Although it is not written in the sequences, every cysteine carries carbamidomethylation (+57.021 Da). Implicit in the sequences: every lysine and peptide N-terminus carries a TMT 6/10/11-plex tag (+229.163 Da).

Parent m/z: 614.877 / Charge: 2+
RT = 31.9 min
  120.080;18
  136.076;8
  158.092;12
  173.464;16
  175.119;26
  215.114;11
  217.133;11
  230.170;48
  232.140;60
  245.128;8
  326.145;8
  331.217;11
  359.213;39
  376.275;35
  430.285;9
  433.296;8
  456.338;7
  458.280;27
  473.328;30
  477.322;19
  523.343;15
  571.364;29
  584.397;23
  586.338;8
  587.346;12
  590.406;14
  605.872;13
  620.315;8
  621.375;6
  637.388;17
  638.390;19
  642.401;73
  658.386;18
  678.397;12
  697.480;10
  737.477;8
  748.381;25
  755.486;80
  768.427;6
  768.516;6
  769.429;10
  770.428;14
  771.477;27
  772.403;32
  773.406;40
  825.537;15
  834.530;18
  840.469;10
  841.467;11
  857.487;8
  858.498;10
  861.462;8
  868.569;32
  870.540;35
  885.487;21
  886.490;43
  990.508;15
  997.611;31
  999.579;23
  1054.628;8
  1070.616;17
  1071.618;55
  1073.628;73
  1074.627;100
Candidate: EVLALLEGR
How sure: confident, 99%
PTMs: only the fixed ones; Theoretical neutral mass: 1227.7390 Da; Matched intensity: 41%; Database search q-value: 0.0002; Precursor neutral mass: 1227.739 Da; Residues whose order the peaks leave open: none
Identified fragments:
  120.080;18 [unknown]
  136.076;8 [unknown]
  158.092;12 [y1-17]
  173.464;16 [unknown]
  175.119;26 [y1]
  215.114;11 [y2-17]
  217.133;11 [unknown]
  230.170;48 [tag ion]
  232.140;60 [y2]
  245.128;8 [unknown]
  326.145;8 [unknown]
  331.217;11 [a1]
  359.213;39 [b1]
  376.275;35 [unknown]
  430.285;9 [a2]
  433.296;8 [unknown]
  456.338;7 [unknown]
  458.280;27 [b2]
  473.328;30 [unknown]
  477.322;19 [unknown]
  523.343;15 [unknown]
  571.364;29 [b3]
  584.397;23 [unknown]
  586.338;8 [unknown]
  587.346;12 [y5]
  590.406;14 [unknown]
  605.872;13 [precursor-18^2]
  620.315;8 [unknown]
  621.375;6 [unknown]
  637.388;17 [unknown]
  638.390;19 [unknown]
  642.401;73 [b4]
  658.386;18 [y6]
  678.397;12 [unknown]
  697.480;10 [unknown]
  737.477;8 [b5-18]
  748.381;25 [unknown]
  755.486;80 [b5]
  768.427;6 [unknown]
  768.516;6 [unknown]
  769.429;10 [unknown]
  770.428;14 [unknown]
  771.477;27 [y7]
  772.403;32 [unknown]
  773.406;40 [unknown]
  825.537;15 [unknown]
  834.530;18 [unknown]
  840.469;10 [unknown]
  841.467;11 [unknown]
  857.487;8 [unknown]
  858.498;10 [unknown]
  861.462;8 [unknown]
  868.569;32 [b6]
  870.540;35 [y8]
  885.487;21 [unknown]
  886.490;43 [unknown]
  990.508;15 [unknown]
  997.611;31 [b7]
  999.579;23 [unknown]
  1054.628;8 [b8]
  1070.616;17 [unknown]
  1071.618;55 [unknown]
  1073.628;73 [unknown]
  1074.627;100 [unknown]

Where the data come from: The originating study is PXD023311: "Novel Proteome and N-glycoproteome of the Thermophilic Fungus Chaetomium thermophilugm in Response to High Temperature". Source species: Thermochaetoides thermophila. Conditions of this sample: strain: CGMCC 3.17990; material: mycelium; medium: CCM medium; time: 3 days growth; temperature: 30, 50 and 55 °C mixed in one TMT set; fraction: 9. Protein digestion was performed with trypsin. Instrument: Q Exactive Plus; fragmentation: HCD.